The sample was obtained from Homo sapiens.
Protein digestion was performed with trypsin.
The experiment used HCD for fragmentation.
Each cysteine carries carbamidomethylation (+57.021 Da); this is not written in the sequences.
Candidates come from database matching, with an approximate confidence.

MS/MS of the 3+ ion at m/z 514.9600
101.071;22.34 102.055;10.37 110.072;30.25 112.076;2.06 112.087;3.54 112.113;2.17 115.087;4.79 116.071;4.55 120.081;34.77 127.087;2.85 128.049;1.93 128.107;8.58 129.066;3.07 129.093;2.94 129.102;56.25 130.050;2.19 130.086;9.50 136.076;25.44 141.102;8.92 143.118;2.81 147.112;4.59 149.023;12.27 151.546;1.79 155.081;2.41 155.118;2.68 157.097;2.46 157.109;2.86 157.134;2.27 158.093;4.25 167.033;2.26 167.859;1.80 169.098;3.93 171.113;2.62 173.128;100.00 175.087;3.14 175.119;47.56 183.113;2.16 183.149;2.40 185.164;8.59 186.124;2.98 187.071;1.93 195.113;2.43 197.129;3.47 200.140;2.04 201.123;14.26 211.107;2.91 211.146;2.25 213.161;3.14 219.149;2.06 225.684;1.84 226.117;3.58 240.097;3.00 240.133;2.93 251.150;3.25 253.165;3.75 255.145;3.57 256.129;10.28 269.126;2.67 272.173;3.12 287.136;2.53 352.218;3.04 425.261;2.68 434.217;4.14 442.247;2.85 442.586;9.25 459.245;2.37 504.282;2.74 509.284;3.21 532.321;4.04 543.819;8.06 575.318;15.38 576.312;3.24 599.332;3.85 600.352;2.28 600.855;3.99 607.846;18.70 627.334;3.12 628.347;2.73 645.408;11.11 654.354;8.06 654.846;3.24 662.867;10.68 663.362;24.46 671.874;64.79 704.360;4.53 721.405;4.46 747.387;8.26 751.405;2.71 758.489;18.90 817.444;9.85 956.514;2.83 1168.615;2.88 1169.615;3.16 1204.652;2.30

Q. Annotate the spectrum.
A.
mz,ion
101.071,imm. Q
102.055,imm. E
112.087,imm. R-NH3
157.109,y1-H2O
158.093,y1-NH3
173.128,a2
175.119,y1
183.113,b2-H2O
201.123,b2
287.136,y2-NH3
504.282,y4
509.284,precursor-NH3+++
543.819,y9++
575.318,y5
599.332,y10-NH3++
607.846,y10++
662.867,y11-H2O++
663.362,y11-NH3++
671.874,y11++
704.360,y6
721.405,y12++
817.444,y7
956.514,y8-NH3

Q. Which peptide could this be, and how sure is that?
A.
- TVQQLRLEASIER | firm